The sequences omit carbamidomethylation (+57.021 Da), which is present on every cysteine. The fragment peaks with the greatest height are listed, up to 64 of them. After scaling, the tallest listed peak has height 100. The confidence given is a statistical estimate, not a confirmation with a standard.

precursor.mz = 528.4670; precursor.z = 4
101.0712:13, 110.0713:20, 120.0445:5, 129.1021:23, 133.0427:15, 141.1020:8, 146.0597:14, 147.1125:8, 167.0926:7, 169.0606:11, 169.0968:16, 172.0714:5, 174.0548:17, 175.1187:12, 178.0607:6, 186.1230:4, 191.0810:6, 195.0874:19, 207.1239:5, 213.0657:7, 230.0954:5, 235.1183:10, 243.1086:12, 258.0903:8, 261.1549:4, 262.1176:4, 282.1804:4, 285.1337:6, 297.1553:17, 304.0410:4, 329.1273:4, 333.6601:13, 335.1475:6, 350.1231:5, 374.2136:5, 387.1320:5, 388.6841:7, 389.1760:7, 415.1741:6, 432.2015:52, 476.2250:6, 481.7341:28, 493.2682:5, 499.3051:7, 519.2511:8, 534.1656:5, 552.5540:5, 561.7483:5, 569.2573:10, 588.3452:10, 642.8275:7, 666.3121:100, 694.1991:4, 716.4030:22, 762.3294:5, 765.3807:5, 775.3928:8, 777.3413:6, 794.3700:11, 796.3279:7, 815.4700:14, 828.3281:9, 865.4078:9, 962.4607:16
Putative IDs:
1) AW[+3.9949]GHPCEM[+15.9949]CPAQPHPCR: 80%
2) AW[+3.9949]GHP[+15.9949]CEMCPAQPHPCR: 5%
3) something unlisted: 15%
From protein: Fibrillin-1 (FBN1, P35555)
Position in protein: 216-232
Species: Homo sapiens
Measured neutral mass: 2109.839 Da
Identified fragments, assuming the first: Imm-Q (101.07), Imm-H (110.07), Imm-C(cam) (133.04), int(PA-CO) (141.10), int(GH-CO) (167.09), int(PA) (169.10), y1 (175.12), int(GH) (195.09), int(HP-CO) (207.12), int(PC-CO) (230.10), int(HP) (235.12), int(PC) (258.09), b2 (262.12), y4++ (285.13), int(PAQ) (297.16), int(CPA) (329.13), y5++ (333.66), y2 (335.15), int(PCE) (387.13), y6-NH3++ (389.18), y3-NH3 (415.17), y3 (432.20), y8++ (481.73), int(PCEM[+15.9949]) (534.17), y13+++ (552.55), y9++ (561.75), y4 (569.26), y5 (666.31), int(PCEM[+15.9949]C) (694.20), y6-NH3 (777.34), y6 (794.37), y13-CH4SO++ (796.33), y13++ (828.33), y7 (865.41), y8 (962.46)

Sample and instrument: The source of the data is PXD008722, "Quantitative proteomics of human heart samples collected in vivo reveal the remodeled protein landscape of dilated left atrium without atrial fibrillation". Sample from Homo sapiens. The sample: material: right atrium biopsy; clinical group: mitral valve regurgitation; fraction: 1. The protease used was trypsin. The mass spectrometer used was Q Exactive, with HCD as the fragmentation method.